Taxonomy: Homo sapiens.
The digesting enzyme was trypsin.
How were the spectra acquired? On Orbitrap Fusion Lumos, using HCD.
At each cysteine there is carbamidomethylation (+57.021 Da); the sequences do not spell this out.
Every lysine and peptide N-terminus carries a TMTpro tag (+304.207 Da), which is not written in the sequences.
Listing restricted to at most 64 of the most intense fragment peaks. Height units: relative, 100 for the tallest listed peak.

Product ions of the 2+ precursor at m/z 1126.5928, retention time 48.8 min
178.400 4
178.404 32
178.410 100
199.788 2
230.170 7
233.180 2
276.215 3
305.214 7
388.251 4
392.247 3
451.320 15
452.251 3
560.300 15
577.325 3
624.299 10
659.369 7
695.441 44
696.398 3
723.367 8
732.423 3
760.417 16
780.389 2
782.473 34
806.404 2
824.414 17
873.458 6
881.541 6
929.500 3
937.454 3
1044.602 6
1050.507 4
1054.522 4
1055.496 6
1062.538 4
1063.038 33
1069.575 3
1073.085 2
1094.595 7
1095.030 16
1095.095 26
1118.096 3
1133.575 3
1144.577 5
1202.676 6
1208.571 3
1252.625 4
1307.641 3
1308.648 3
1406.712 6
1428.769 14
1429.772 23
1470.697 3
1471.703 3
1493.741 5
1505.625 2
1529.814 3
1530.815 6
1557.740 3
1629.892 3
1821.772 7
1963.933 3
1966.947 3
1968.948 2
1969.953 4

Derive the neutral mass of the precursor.
That works out to 2251.171 Da: (m/z − 1.00728) × 2.

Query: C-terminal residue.
K = lysine.

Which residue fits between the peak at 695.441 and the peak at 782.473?
Here the gap is 87.032, a match for serine (S) with its residue mass of 87.032.

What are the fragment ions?
y1 (451.320) | y3 (695.441) | y4 (782.473) | y5 (881.541) | y6 (1044.602) | y8 (1202.676) | y10 (1428.769) | y11 (1529.814) | b1 (452.251) | b3 (624.299) | b4 (723.367) | b5 (824.414) | b7 (1050.507) | b9 (1208.571) | b11 (1470.697) | b12 (1557.740) | b3-CH4SO (560.300) | b4-CH4SO (659.369) | b5-CH4SO (760.417) | b5-H2O (806.404) | b9-CH4SO (1144.577) | b10-CH4SO (1307.641) | b11-CH4SO (1406.712) | b12-CH4SO (1493.741) | precursor-CH4SO 2+ (1094.595) | intact tag (305.214) | b10-CH4SO isotope (1308.648) | y10 isotope (1429.772) | b11 isotope (1471.703) | y11 isotope (1530.815)

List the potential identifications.
M(+15.99)GDVTPEGTYVSPFK
ID confidence: 99%

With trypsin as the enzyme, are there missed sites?
The peptide contains none.